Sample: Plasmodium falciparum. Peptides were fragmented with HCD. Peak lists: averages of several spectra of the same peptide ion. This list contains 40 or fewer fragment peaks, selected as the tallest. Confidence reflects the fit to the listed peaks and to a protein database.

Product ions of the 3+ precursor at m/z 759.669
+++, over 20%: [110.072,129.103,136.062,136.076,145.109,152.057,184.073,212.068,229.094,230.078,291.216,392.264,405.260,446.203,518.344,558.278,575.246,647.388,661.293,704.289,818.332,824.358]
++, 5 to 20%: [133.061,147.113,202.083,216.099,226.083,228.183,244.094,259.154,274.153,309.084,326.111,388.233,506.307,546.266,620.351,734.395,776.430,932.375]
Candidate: (itraq4)-ESANDYTNDNQM(ox)NNNTK(itraq4) (99%)
Modified residues: an iTRAQ 4-plex tag on the N-terminus, oxidation on M12 and an iTRAQ 4-plex tag on K17 | Order taken from the database: S2-N4, T7-M12
Interpreted peaks: immonium Y (136.076) | whole tag (145.109) | b_1+ (274.153) | y_1+ (291.216) | y_2+ (392.264) | y_3+ (506.307) | b_4+ (546.266) | y_4+ (620.351) | b_5+ (661.293) | y_5+ (734.395) | b_6+ (824.358)